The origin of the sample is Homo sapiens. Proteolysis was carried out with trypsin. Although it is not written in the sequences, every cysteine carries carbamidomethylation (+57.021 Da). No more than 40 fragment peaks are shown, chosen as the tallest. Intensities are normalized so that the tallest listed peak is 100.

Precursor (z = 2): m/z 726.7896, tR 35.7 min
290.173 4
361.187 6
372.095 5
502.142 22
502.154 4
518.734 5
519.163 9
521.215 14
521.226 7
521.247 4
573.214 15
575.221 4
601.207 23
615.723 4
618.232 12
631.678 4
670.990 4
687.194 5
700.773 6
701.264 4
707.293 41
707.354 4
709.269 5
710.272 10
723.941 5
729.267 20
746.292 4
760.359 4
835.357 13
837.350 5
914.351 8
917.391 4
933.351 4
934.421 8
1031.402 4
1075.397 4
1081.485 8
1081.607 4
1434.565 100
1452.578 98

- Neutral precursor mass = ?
  Multiplying (m/z − 1.00728) by 2 gives a neutral mass of 1451.565 Da.

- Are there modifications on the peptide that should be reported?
  Yes, this peptide has phosphorylation on Y2.

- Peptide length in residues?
  10 residues.

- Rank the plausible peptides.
  QY[+79.9663]FVQWCADR (99%)

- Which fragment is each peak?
  361.19: y(3) | 521.22: y(4) | 707.29: y(5) | 835.36: y(6) | 934.42: y(7) | 1081.49: y(8) | 372.10: b(2) | 519.16: b(3) | 618.23: b(4) | 746.29: b(5) | 917.39: y(7)-NH3 | 502.14: b(3)-NH3 | 601.21: b(4)-NH3 | 729.27: b(5)-NH3 | 1452.58: parent